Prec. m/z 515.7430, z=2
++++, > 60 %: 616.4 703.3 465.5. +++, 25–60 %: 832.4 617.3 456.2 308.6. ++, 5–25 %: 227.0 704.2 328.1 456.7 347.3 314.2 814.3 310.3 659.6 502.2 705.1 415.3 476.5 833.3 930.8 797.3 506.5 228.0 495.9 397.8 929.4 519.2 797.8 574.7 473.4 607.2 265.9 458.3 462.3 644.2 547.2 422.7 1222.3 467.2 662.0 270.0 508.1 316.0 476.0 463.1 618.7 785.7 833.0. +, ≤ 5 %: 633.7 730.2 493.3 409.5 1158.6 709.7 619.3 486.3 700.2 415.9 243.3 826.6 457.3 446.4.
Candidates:
1) TPESPGDATR [99%]
Matched intensity: 58% | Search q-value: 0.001 | Neutral mass: 1029.471 Da
Fragment ions: 347.3 y3, 462.3 y4, 616.4 y6, 308.6 y6^2, 703.3 y7, 832.4 y8, 929.4 y9, 465.5 y9^2, 328.1 b3, 415.3 b4, 502.2 y5-17, 456.2 y9-18^2, 617.3 y6 M+1, 704.2 y7 M+1

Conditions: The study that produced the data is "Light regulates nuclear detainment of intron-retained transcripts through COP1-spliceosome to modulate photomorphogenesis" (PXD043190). The sample analysed here came from Arabidopsis thaliana. Recorded for this sample: genotype: DCS5 overexpression (YFP tag); treatment: immunoprecipitation bait DCS5 (YFP tag). Protein digestion was performed with trypsin. Instrument: Orbitrap Fusion, HCD. Expect fragment mass errors of up to 0.5 m/z.